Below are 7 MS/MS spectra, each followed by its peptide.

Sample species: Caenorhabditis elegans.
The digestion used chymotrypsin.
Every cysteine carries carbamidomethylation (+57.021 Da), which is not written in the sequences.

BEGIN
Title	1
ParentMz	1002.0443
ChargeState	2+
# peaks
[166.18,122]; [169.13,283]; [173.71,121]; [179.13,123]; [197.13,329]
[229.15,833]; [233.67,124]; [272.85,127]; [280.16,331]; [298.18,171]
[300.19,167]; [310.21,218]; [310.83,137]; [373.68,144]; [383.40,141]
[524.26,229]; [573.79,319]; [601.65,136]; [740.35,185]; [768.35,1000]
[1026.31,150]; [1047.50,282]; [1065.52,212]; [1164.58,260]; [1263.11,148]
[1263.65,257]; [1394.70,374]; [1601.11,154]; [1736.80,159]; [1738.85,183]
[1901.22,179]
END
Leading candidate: HGQQM[Oxidation]GIPVTVVMPVIAPL
P(correct): 90%
Modifications: oxidation on M5
Molecular formula: C90H151N23O24S2
Monoisotopic mass: 2002.0744 Da
Species: Caenorhabditis elegans
Residues whose order the peaks leave open: H1-I7, P8-T10, P14-I16, P18-L19
Fragment ions: 768.35 -> b7; 229.15 -> y2; 1394.70 -> b13; 280.16 -> int PVT-H2O; 197.13 -> int PV; 573.79 -> b11-H2O++; 169.13 -> int PV-CO; 1047.50 -> b10-H2O; 1164.58 -> b11; 1263.65 -> b12; 524.26 -> b10-H2O++; 310.21 -> int IPV; 1065.52 -> b10; 740.35 -> a7; 298.18 -> int PVT; 300.19 -> y3

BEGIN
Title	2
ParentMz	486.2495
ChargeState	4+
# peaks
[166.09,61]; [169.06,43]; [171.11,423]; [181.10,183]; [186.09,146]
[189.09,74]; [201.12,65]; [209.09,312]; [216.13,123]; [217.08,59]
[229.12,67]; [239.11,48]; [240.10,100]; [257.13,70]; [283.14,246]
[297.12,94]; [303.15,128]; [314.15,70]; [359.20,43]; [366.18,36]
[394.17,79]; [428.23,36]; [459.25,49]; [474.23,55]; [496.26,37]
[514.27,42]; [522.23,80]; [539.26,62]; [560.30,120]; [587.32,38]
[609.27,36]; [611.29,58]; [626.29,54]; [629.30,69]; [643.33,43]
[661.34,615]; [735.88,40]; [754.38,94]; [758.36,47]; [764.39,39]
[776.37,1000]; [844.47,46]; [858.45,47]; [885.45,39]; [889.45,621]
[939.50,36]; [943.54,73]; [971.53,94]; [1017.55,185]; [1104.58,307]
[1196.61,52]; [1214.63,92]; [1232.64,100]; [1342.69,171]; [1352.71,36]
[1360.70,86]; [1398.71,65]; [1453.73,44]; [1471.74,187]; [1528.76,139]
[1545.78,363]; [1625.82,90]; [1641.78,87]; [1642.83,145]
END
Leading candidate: AVEPGQQQSKIDTTRHF
P(correct): 99%
Modifications: none
Molecular formula: C83H132N26O28
Monoisotopic mass: 1940.9704 Da
Species: Caenorhabditis elegans
Residues whose order the peaks leave open: A1-V2, G5-Q6
Fragment ions: 776.37 -> y6; 889.45 -> y7; 661.34 -> y5; 171.11 -> b2; 1545.78 -> y13; 1104.58 -> y9; 283.14 -> int PGQ; 1471.74 -> y12-NH3; 1017.55 -> y8; 1342.69 -> y11-H2O; 186.09 -> int GQ; 1642.83 -> y14; 1528.76 -> y13-NH3; 303.15 -> y2; 216.13 -> int SK; 560.30 -> y4; 1232.64 -> y10; 1214.63 -> y10-H2O; 1625.82 -> y14-NH3; 1360.70 -> y11; 189.09 -> int DT-CO; 314.15 -> int GQQ; 257.13 -> int QQ; 229.12 -> int VE; 201.12 -> int VE-CO; 539.26 -> int PGQQQ; 166.09 -> y1; 217.08 -> int DT; 474.23 -> int DTTR; 626.29 -> int PGQQQS; 459.25 -> y3; 758.36 -> y6-H2O; 643.33 -> y5-H2O; 359.20 -> int TTR; 735.88 -> y12-H2O++; 764.39 -> y13-H2O++; 496.26 -> int TTRH

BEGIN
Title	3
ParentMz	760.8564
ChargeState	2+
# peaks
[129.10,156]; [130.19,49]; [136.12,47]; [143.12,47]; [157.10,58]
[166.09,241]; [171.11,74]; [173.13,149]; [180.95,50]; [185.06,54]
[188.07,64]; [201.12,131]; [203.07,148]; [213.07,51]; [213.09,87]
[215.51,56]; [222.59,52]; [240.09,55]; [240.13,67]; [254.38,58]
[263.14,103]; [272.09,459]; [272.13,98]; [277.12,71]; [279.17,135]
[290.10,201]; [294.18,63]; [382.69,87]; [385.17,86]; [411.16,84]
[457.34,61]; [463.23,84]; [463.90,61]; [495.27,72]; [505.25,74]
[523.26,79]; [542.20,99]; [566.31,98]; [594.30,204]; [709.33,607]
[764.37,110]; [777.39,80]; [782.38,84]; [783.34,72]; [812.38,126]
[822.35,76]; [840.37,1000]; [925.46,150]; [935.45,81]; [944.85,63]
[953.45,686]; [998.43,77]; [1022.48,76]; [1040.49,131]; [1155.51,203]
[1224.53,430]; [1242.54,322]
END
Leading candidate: GLQSHADMISDSLF
P(correct): 99%
Modifications: none
Molecular formula: C65H101N17O23S
Monoisotopic mass: 1519.6977 Da
Species: Caenorhabditis elegans
Residues whose order the peaks leave open: G1-L2, Q3-H5
Fragment ions: 840.37 -> b8; 953.45 -> b9; 709.33 -> b7; 272.09 -> int SDS-H2O; 1224.53 -> b12-H2O; 1242.54 -> b12; 166.09 -> y1; 594.30 -> b6; 1155.51 -> b11; 290.10 -> int SDS; 925.46 -> a9; 173.13 -> int IS-CO; 203.07 -> int SD; 279.17 -> y2; 201.12 -> int IS; 1040.49 -> b10; 812.38 -> a8; 566.31 -> a6; 411.16 -> int SHAD; 523.26 -> b5; 822.35 -> b8-H2O; 1022.48 -> b10-H2O; 505.25 -> b5-H2O; 171.11 -> b2; 495.27 -> a5; 185.06 -> int SD-H2O; 143.12 -> a2

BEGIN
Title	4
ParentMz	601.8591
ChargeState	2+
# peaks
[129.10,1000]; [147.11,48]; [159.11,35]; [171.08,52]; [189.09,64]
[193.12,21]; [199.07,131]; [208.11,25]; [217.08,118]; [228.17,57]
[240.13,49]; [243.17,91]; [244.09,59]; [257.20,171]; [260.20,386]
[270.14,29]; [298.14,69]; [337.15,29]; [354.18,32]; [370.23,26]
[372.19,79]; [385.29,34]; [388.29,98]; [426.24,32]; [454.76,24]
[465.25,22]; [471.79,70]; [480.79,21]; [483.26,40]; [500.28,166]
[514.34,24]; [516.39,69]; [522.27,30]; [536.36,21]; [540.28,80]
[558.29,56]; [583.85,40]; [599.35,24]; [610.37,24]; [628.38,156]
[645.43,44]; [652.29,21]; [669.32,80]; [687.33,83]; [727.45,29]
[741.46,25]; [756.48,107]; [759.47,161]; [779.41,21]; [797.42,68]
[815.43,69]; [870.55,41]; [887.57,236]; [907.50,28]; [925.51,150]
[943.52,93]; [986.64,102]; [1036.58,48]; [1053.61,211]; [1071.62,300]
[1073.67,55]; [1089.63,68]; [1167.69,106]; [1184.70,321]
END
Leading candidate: ESVKNEKKKL
P(correct): 99%
Modifications: none
Molecular formula: C52H95N15O17
Monoisotopic mass: 1201.7030 Da
Species: Caenorhabditis elegans
Residues whose order the peaks leave open: none
Fragment ions: 260.20 -> y2; 1071.62 -> b9; 887.57 -> y7; 1053.61 -> b9-H2O; 257.20 -> int KK; 500.28 -> int KNEK; 759.47 -> y6; 925.51 -> b8-H2O; 199.07 -> b2-H2O; 217.08 -> b2; 986.64 -> y8; 388.29 -> y3; 943.52 -> b8; 243.17 -> y2-NH3; 687.33 -> b6; 669.32 -> b6-H2O; 540.28 -> b5-H2O; 372.19 -> int KNE; 298.14 -> b3-H2O; 516.39 -> y4; 815.43 -> b7; 797.42 -> b7-H2O; 189.09 -> a2; 244.09 -> int NE; 228.17 -> int VK; 558.29 -> b5; 1073.67 -> y9; 645.43 -> y5; 870.55 -> y7-NH3; 385.29 -> int KKK; 354.18 -> int KNE-H2O; 426.24 -> b4-H2O; 741.46 -> y6-H2O; 514.34 -> int EKKK

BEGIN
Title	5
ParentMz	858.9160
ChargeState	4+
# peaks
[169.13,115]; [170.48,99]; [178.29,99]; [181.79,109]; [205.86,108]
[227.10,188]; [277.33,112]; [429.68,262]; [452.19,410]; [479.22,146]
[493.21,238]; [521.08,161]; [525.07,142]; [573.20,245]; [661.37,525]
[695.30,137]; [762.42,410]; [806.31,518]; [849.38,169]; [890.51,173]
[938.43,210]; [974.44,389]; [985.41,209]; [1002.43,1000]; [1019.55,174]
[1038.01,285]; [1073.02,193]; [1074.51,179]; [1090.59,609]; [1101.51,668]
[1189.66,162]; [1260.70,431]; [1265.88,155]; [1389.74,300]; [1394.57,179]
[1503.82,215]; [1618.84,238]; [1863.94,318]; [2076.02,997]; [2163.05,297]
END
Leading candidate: M[Oxidation]DRESNGPVVVASPDGGMDIEAVAEKTPERIF
P(correct): 90%
Modifications: oxidation on M1
Molecular formula: C145H234N40O52S2
Monoisotopic mass: 3431.6337 Da
Species: Caenorhabditis elegans
Residues whose order the peaks leave open: M1-G7, V11-S13, P14-I20, P28-F32
Fragment ions: 1002.43 -> b9; 1101.51 -> b10; 1090.59 -> y9; 661.37 -> y5; 806.31 -> b7; 1260.70 -> y11; 452.19 -> b8++; 762.42 -> y6; 974.44 -> a9; 1389.74 -> y12; 1038.01 -> y19++; 573.20 -> int PDGGMD; 938.43 -> b9-CH4SO; 985.41 -> b9-NH3; 1073.02 -> y20-NH3++; 227.10 -> int PE; 1019.55 -> y8; 890.51 -> y7; 1189.66 -> y10

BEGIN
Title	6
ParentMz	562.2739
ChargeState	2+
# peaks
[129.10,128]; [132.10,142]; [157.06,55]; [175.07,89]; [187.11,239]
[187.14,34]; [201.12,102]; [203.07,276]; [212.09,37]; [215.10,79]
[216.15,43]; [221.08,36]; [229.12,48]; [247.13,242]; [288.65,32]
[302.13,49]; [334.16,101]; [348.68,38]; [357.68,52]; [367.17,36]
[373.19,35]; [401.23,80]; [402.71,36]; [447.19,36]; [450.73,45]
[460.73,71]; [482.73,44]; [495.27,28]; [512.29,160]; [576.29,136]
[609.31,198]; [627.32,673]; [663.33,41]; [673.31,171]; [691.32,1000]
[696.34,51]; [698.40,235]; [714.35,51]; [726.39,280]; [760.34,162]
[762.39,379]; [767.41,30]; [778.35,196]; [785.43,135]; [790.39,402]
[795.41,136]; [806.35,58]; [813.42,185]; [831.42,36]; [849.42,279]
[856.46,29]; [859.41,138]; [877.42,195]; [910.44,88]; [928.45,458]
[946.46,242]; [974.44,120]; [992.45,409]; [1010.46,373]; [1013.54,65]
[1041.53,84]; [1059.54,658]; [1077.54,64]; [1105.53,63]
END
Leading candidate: RSM[Oxidation]GKDVSDL
P(correct): 99%
Modifications: oxidation on M3
Molecular formula: C44H78N14O18S
Monoisotopic mass: 1122.5339 Da
Species: Caenorhabditis elegans
Residues whose order the peaks leave open: R1-K5
Fragment ions: 691.32 -> b6; 627.32 -> b6-CH4SO; 928.45 -> b9-CH4SO; 992.45 -> b9; 790.39 -> b7; 762.39 -> a7; 726.39 -> b7-CH4SO; 849.42 -> a8; 247.13 -> y2; 877.42 -> b8; 813.42 -> b8-CH4SO; 673.31 -> b6-H2O; 512.29 -> b5-CH4SO; 132.10 -> y1; 859.41 -> b8-H2O; 576.29 -> b5; 974.44 -> b9-H2O; 334.16 -> y3; 302.13 -> int DVS; 229.12 -> y2-H2O; 216.15 -> a2; 663.33 -> a6; 288.65 -> b5++

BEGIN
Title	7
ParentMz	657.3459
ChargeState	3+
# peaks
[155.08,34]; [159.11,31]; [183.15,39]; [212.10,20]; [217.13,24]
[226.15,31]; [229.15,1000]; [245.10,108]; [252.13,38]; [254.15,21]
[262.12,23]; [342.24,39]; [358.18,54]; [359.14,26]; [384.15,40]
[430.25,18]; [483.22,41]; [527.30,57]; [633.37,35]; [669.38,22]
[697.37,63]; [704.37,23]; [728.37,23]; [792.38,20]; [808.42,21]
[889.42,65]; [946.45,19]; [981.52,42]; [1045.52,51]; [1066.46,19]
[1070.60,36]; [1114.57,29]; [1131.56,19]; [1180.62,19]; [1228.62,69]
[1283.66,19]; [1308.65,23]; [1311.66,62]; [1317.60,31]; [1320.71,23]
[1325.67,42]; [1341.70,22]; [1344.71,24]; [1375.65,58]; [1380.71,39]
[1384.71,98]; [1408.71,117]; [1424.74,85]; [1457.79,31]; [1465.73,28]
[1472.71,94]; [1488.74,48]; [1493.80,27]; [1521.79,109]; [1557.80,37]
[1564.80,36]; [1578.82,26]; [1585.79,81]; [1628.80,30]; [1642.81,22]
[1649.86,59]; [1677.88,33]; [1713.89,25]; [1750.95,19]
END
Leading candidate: VGPPFGKSM[Oxidation]QPKNPM[Oxidation]LPL
P(correct): 90%
Modifications: oxidation on M9 and oxidation on M15
Molecular formula: C89H144N22O24S2
Monoisotopic mass: 1969.0165 Da
Species: Caenorhabditis elegans
Residues whose order the peaks leave open: V1-P3, P4-M9, P11-N13, P14-M15, P17-L18
Fragment ions: 229.15 -> y2; 1384.71 -> b13; 697.37 -> int PKNPM[Oxidation]L; 527.30 -> y9++; 358.18 -> int PM[Oxidation]L; 1045.52 -> b10; 981.52 -> b10-CH4SO; 342.24 -> y3; 252.13 -> int GPP; 1564.80 -> b15-CH4SO; 1677.88 -> b16-CH4SO; 226.15 -> a3; 1628.80 -> b15; 359.14 -> int NPM[Oxidation]; 1320.71 -> b13-CH4SO; 728.37 -> y13-NH3++; 254.15 -> b3; 430.25 -> int PFGK